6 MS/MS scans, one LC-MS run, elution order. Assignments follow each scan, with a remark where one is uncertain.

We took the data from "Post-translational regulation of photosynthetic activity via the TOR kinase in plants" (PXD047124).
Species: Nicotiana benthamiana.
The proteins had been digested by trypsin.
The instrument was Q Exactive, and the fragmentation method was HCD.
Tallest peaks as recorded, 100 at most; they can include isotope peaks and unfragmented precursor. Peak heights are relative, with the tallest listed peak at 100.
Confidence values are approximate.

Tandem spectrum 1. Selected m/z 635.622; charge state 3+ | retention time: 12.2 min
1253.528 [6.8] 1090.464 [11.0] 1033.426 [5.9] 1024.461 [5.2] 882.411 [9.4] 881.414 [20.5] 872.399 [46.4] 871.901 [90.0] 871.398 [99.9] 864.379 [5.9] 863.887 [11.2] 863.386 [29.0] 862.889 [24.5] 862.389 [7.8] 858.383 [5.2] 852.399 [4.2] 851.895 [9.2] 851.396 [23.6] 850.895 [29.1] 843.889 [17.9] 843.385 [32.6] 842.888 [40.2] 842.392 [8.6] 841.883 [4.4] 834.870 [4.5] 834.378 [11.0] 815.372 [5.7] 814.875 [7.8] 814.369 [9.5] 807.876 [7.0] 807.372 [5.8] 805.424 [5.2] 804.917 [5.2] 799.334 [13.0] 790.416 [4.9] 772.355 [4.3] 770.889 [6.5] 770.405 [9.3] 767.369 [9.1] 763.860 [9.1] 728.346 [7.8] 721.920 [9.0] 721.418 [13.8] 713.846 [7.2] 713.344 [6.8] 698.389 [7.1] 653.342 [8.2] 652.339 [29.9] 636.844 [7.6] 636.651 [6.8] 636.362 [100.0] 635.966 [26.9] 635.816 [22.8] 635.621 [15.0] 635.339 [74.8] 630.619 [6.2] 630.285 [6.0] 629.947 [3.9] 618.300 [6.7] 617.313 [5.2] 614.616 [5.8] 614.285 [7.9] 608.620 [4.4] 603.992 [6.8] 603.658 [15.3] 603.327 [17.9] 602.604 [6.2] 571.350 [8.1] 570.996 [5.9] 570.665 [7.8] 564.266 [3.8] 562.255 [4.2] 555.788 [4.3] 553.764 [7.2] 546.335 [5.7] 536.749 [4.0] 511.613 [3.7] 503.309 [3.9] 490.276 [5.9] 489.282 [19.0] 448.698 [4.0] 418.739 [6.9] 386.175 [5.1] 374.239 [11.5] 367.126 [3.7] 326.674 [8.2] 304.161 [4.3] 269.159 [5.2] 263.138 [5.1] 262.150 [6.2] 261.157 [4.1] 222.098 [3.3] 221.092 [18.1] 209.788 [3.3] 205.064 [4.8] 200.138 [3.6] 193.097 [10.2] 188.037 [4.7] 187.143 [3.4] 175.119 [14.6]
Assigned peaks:
871.398  y15 2+
871.901  y15 2+ 13C
872.399  y15 2+ 13C2
842.888  y14 2+
843.385  y14 2+ 13C
652.339  y5
863.386  y15-NH3 2+ 13C
862.889  y15-NH3 2+
489.282  y4
221.092  b2
843.889  y14 2+ 13C2
635.621  parent 3+
175.119  y1
799.334  b7
863.887  y15-NH3 2+ 13C2
834.378  y14-NH3 2+
193.097  a2
814.369  y13 2+
326.674  y5 2+
653.342  y5 13C
814.875  y13 2+ 13C
862.389  y15-H2O 2+
553.764  y9 2+
713.846  y11 2+ 13C
1253.528  b11
713.344  y11 2+
630.619  parent-NH3 3+ 13C2
630.285  parent-NH3 3+ 13C
815.372  y13 2+ 13C2
304.161  y2
448.698  b8 2+
629.947  parent-NH3 3+
222.098  b2 13C
Top candidate: YGGSDRYPE(+57.02)NGYGKER
How sure: 65%

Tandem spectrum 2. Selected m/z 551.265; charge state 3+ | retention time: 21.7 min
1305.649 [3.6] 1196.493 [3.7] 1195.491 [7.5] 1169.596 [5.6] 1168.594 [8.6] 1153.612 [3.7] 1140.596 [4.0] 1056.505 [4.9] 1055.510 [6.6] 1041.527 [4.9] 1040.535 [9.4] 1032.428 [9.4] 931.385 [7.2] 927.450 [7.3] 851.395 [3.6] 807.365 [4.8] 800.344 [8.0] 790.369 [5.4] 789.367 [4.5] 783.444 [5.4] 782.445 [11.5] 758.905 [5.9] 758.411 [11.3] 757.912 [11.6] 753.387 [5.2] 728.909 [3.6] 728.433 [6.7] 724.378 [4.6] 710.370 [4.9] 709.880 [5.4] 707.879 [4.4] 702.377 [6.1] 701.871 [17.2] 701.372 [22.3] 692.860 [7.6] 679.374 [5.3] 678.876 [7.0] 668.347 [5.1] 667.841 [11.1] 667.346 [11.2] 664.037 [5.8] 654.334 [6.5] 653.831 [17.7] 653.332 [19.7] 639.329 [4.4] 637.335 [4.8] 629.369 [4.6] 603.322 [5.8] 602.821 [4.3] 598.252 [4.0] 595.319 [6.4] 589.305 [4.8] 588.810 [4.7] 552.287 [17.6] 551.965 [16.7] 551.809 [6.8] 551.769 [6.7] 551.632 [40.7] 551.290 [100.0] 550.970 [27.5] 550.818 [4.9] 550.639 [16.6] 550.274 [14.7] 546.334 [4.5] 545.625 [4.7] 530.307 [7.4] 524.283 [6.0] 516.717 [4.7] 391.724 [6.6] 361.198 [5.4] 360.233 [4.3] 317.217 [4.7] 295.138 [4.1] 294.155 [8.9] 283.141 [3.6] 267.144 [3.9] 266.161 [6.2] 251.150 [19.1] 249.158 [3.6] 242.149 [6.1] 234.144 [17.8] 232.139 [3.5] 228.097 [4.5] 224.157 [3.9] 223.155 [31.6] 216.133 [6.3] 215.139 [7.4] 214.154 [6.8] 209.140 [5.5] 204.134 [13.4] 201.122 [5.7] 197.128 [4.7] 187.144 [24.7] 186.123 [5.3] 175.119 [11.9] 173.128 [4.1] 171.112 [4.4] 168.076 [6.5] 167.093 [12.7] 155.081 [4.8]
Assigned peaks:
187.144  a2
175.119  y1
1032.428  y8
800.344  y6
1195.491  y9
215.139  b2
931.385  y7
516.717  y8 2+
197.128  b2-H2O
598.252  y9 2+
1196.493  y9 13C
Top candidate: TLQIYTMNNEHMR picked at isotope +1
How sure: 99%
Mods: none | Elemental formula: C69H111N21O22S2 | Calculated mass: 1649.7654 Da | Backbone bonds with an ion: 6 of 12

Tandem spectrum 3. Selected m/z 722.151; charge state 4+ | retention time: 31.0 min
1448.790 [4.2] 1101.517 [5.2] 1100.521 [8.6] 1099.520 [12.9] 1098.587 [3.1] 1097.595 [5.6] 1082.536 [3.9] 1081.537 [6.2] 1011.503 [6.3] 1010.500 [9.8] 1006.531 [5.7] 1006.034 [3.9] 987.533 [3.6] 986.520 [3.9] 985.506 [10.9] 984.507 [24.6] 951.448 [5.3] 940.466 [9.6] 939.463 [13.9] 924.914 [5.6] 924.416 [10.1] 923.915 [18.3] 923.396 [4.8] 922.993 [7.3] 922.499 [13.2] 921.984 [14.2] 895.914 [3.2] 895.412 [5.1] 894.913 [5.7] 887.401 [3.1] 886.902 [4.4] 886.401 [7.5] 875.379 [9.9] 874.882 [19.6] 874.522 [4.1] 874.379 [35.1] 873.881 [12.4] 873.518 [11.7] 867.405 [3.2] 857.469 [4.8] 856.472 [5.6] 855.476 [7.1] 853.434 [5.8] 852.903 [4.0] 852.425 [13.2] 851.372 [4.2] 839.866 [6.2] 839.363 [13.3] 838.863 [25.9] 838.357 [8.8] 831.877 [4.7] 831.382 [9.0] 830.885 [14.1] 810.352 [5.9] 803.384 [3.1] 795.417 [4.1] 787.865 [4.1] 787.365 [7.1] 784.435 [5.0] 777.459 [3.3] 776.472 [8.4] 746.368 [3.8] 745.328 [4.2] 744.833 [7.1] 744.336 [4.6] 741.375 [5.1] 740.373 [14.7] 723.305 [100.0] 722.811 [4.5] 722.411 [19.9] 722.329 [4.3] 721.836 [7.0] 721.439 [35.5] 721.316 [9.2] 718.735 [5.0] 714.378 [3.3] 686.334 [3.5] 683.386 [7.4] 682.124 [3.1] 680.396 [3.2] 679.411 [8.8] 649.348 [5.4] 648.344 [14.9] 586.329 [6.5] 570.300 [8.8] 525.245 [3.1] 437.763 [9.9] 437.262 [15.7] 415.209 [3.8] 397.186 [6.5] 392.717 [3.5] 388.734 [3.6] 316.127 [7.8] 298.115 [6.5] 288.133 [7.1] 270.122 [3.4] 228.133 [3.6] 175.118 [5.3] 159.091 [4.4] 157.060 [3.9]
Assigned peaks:
437.262  y8 2+
921.984  b16 2+
873.518  y8
437.763  y8 2+ 13C
679.411  y6
776.472  y7
1006.531  b18 2+ 13C
1448.790  b12
874.522  y8 13C
1006.034  b18 2+
388.734  y7 2+
Top candidate: ITIYVEHPRPIEPPAEPAPPPPQPLK picked at isotope +2
How sure: 35%

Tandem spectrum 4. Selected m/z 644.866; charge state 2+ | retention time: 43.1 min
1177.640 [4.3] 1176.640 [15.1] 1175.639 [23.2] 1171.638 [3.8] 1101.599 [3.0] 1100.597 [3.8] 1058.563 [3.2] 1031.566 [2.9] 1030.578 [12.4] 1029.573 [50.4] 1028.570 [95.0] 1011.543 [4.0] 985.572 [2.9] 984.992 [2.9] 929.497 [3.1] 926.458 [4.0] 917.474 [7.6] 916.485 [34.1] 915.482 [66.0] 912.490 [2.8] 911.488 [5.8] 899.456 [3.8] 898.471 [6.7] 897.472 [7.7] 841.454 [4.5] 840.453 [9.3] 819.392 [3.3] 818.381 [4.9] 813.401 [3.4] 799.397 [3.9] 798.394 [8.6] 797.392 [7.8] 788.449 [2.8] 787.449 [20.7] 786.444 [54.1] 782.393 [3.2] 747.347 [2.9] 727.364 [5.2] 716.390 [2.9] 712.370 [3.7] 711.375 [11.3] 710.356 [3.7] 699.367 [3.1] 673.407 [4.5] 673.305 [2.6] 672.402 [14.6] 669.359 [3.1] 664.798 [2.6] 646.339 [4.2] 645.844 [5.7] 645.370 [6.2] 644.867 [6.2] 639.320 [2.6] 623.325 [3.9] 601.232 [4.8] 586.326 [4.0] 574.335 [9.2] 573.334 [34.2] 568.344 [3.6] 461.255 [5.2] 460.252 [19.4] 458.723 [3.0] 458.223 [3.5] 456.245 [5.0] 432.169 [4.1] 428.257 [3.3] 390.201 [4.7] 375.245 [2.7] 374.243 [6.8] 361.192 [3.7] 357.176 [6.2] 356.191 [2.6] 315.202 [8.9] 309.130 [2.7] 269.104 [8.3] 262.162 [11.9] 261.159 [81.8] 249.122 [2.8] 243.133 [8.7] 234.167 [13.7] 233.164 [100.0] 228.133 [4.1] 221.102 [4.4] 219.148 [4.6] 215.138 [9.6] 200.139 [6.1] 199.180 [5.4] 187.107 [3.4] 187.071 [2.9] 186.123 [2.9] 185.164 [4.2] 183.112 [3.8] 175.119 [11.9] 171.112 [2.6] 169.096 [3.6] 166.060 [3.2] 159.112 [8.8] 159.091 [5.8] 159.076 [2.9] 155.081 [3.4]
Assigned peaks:
233.164  a2
1028.570  y9
261.159  b2
915.482  y8
786.444  y7
1029.573  y9 13C
573.334  y5
916.485  y8 13C
1175.639  y10
787.449  y7 13C
460.252  y4
1176.640  y10 13C
672.402  y6
234.167  a2 13C
1030.578  y9 13C2
262.162  b2 13C
215.138  internal LE-CO
574.335  y5 13C
243.133  internal LE
897.472  y8-H2O
374.243  b3
898.471  y8-H2O 13C
357.176  internal LEN
645.370  parent 2+ 13C
644.867  parent 2+
461.255  y4 13C
456.245  internal LENV
390.201  internal FLE
673.407  y6 13C
1177.640  y10 13C2
1011.543  y9-NH3
586.326  b10 2+
1171.638  b10
1100.597  b9
699.367  b6-NH3
1101.599  b9 13C
716.390  b6
985.572  b8
159.076  internal DA-CO
187.071  internal DA
788.449  y7 13C2
375.245  b3 13C
171.112  y2-H2O
Top candidate: IFLENVIRDAV
How sure: 99%
Mods: none | Elemental formula: C59H97N15O17 | Calculated mass: 1287.7187 Da | Backbone bonds with an ion: 10 of 10

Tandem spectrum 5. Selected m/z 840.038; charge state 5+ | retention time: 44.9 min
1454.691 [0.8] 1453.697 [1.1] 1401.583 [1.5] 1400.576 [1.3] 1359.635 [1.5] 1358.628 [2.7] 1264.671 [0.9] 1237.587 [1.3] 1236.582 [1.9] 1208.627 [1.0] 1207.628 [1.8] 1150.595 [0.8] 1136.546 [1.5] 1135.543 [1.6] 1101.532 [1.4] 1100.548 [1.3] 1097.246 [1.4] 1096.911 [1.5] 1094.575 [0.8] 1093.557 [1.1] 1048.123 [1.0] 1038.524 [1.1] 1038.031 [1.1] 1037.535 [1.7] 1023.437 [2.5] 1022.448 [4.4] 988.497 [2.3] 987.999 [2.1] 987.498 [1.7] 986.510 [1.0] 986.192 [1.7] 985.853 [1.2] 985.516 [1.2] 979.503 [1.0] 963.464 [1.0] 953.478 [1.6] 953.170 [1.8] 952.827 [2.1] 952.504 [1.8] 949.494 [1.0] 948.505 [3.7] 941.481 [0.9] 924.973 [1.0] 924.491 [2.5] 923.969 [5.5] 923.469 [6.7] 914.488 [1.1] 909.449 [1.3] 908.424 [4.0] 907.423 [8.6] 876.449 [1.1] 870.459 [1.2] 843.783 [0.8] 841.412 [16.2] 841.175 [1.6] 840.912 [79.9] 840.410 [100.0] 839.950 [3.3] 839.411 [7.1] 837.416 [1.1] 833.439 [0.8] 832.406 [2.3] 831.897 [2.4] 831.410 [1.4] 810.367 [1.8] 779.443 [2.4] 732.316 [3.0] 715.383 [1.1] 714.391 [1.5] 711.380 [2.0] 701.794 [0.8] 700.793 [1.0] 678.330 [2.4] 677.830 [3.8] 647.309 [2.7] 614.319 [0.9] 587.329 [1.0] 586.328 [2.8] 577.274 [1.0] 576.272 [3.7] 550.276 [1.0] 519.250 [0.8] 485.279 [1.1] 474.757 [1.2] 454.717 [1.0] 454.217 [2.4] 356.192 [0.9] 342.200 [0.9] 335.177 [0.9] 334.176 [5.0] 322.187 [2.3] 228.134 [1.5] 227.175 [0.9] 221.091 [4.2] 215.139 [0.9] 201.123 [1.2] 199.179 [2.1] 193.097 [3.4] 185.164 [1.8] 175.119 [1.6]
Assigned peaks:
907.423  y9
334.176  b3
1022.448  y10
221.091  b2
908.424  y9 13C
576.272  y6
193.097  a2
647.309  y7
454.217  y9 2+
1236.582  y12
810.367  y8
175.119  y1
1135.543  y11
1136.546  y11 13C
1237.587  y12 13C
577.274  y6 13C
454.717  y9 2+ 13C
335.177  b3 13C
519.250  y5
Top candidate: GYLVGTPDELRSALSESFSARKPAVINVTIDPYAGAESGR picked at isotope +2
How sure: 85%
Mods: none | Elemental formula: C184H293N51O61 | Calculated mass: 4193.1393 Da | Backbone bonds with an ion: 11 of 39

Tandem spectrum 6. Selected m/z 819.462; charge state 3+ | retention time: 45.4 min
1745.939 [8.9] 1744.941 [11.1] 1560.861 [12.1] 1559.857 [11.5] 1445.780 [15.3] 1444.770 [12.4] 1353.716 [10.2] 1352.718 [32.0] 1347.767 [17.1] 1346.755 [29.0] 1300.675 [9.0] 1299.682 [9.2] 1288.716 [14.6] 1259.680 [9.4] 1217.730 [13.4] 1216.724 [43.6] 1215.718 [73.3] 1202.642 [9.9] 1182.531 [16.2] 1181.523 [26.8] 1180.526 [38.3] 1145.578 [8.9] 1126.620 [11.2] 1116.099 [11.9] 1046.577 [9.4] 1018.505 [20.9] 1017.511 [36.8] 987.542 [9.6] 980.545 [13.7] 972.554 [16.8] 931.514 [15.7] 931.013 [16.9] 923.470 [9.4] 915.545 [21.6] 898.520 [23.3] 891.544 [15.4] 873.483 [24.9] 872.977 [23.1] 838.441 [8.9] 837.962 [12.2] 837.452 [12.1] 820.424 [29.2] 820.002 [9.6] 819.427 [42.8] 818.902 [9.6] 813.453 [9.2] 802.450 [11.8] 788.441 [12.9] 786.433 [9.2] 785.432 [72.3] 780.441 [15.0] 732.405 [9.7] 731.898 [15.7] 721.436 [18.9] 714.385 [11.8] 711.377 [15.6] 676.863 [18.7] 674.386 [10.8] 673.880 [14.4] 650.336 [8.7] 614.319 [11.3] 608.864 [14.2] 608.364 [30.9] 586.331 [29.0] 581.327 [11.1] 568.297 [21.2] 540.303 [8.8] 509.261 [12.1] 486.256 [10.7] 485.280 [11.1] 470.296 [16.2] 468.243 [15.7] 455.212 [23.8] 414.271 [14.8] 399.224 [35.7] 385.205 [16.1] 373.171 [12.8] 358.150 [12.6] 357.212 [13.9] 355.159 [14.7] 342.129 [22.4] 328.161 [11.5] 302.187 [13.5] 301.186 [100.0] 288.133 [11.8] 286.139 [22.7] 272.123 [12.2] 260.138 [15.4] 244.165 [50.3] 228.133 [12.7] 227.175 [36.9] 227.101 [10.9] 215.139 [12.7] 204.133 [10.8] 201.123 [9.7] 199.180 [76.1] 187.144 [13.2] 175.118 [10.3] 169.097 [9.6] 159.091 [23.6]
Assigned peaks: no ion series assigned
Top candidate: none found